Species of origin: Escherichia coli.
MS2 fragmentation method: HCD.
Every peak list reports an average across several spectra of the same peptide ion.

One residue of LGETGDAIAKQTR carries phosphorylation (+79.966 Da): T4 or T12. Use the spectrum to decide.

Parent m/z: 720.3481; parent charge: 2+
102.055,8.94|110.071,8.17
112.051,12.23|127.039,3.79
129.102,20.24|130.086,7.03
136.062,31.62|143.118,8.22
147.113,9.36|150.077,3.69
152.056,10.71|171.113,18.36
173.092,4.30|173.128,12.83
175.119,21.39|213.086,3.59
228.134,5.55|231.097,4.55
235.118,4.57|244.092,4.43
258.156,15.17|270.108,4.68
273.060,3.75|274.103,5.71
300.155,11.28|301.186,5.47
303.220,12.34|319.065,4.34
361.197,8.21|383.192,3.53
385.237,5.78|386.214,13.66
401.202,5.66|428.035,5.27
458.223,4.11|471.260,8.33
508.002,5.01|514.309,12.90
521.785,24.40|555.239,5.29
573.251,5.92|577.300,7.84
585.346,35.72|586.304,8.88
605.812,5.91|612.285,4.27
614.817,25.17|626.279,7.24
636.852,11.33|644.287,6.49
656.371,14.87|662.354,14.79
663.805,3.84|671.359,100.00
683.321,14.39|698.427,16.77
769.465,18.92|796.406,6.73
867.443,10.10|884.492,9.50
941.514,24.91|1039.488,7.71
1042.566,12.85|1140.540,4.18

Compatible with y(5) at 683.321, y(7) at 867.443 and y(9) at 1039.488: T12. Not compatible: T4. The modification is located at T12, i.e. LGETGDAIAKQT[Phospho]R.

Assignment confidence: almost certain, 99%
Fragment matches: [(102.055, "immonium E"), (143.118, "a(2)"), (171.113, "b(2)"), (175.119, "y(1)"), (213.086, "internal ET-H2O"), (231.097, "internal ET"), (244.092, "internal GDA"), (258.156, "y(2)-H3PO4"), (274.103, "internal TGD"), (300.155, "b(3)"), (383.192, "b(4)-H2O"), (385.237, "y(7)-H3PO4++"), (386.214, "y(3)-H3PO4"), (401.202, "b(4)"), (458.223, "b(5)"), (471.260, "y(9)-H3PO4++"), (514.309, "y(4)-H3PO4"), (521.785, "y(10)-H3PO4++"), (555.239, "b(6)-H2O"), (573.251, "b(6)"), (585.346, "y(5)-H3PO4"), (586.304, "y(11)-H3PO4++"), (612.285, "y(4)"), (614.817, "y(12)-H3PO4++"), (626.279, "b(7)-H2O"), (644.287, "b(7)"), (663.805, "y(12)++"), (671.359, "precursor-H3PO4++"), (683.321, "y(5)"), (698.427, "y(6)-H3PO4"), (769.465, "y(7)-H3PO4"), (796.406, "y(6)"), (867.443, "y(7)"), (884.492, "y(8)-H3PO4"), (941.514, "y(9)-H3PO4"), (1039.488, "y(9)"), (1042.566, "y(10)-H3PO4"), (1140.540, "y(10)")]